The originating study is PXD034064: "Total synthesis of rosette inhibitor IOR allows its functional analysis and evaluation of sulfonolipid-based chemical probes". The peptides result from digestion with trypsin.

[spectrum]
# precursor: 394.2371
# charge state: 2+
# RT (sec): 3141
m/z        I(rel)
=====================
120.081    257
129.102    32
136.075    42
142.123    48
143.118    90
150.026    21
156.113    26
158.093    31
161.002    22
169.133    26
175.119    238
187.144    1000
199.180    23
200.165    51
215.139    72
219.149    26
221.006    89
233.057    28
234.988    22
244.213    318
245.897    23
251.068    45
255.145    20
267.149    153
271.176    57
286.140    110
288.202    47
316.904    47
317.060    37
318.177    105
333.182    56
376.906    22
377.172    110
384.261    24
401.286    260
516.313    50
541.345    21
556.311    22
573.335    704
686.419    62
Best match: TLGDLIR [0.98]
Mods: none; Chemical formula: C34H62N10O11; Calculated mass: 786.4600 Da; Error: -0.4 ppm; Explained intensity: 60%; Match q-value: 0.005; Observed mass: 786.460 Da; Residues whose order the peaks leave open: none
Labelled peaks:
a2+ 187.144
y5+ 573.335
y3+ 401.286
y1+ 175.119
internal LGD 286.140
b2+ 215.139
y6+ 686.419
y2-NH3+ 271.176
y4+ 516.313
y2+ 288.202
y1-NH3+ 158.093
y3-NH3+ 384.261
y5-NH3+ 556.311